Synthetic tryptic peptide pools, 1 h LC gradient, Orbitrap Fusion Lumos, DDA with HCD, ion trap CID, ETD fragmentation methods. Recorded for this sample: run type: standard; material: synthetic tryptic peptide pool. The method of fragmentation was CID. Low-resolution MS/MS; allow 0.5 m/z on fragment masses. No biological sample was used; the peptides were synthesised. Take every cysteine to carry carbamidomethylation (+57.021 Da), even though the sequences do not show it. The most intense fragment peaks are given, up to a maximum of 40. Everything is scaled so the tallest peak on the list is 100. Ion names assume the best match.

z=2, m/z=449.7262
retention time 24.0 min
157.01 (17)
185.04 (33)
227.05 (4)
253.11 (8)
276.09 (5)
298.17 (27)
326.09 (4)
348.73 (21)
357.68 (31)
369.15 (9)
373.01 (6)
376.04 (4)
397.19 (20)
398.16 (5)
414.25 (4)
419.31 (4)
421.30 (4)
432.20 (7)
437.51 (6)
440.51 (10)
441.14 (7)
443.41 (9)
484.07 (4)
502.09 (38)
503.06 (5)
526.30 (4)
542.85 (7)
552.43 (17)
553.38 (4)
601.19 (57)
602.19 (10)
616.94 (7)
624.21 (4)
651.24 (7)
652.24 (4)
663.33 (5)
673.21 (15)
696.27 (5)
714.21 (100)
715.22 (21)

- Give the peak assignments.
  373.01 [y3+ +HCG]; 502.09 [y4+ +E]; 601.19 [y5+ +V]; 714.21 [y6+ +L]; 357.68 [y6++]; 414.25 [y7++ +L]; 185.04 [b2+ +AL]; 298.17 [b3+ +L]; 397.19 [b4+ +V]; 526.30 [b5+ +E]; 663.33 [b6+ +H]; 484.07 [y4-H2O+]; 696.27 [y6-H2O+]; 348.73 [y6-H2O++]; 157.01 [a2+]; 440.51 [p-H2O++]; 398.16 [b4+ iso1]; 503.06 [y4+ iso1]; 602.19 [y5+ iso1]; 715.22 [y6+ iso1]

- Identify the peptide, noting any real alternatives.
  ALLVEHCG, probability 0.99

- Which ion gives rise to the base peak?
  The peak at m/z 714.21 is assigned to y6+, which represents the last 6 residues (LVEHCG), charge 1+.

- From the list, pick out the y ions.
  y3, y4, y5, y6 and y7.

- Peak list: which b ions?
  b2, b3, b4, b5 and b6.

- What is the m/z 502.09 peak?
  At m/z 502.09: y4+, corresponding to the last 4 residues (EHCG), charge 1+.